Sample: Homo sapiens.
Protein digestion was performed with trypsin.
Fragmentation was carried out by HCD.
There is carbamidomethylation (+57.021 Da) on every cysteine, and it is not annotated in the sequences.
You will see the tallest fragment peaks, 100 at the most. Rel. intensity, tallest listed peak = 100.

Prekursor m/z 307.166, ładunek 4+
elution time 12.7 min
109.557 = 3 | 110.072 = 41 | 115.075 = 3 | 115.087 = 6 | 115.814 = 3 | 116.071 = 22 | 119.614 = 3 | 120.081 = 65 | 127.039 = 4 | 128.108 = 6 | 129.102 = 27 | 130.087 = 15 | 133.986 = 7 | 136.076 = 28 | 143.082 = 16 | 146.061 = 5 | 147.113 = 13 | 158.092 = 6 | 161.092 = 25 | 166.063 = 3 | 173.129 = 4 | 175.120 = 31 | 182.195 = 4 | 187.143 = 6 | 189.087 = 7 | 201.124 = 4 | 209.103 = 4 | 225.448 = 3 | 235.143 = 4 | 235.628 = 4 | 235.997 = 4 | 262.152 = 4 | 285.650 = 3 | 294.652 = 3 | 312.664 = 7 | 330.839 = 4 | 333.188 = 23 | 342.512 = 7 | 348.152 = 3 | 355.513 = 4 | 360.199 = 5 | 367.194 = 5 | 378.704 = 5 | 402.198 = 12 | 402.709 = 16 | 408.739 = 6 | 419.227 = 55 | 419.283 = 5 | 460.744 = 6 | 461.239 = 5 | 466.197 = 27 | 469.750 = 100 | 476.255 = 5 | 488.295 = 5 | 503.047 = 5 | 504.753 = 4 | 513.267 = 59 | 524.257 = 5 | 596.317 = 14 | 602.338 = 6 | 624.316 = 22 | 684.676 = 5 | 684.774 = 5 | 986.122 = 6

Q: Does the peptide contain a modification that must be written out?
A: No, none to report.

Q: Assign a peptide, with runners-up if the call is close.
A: VTSTGRPGHASR (0.99)

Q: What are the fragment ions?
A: 110.072 [immonium H], 158.092 [y1-17], 161.092 [internal TS-28], 173.129 [a2], 175.120 [y1], 189.087 [internal TS], 201.124 [b2], 209.103 [internal HA], 235.628 [y4^2], 262.152 [y2], 312.664 [y6^2], 333.188 [y3], 342.512 [y10^3], 378.704 [b8^2], 419.227 [y8^2], 460.744 [y9-18^2], 461.239 [y9-17^2], 469.750 [y9^2], 504.753 [y10-17^2], 513.267 [y10^2], 624.316 [y6]

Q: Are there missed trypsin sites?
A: Zero.

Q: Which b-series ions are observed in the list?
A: b2 and b8.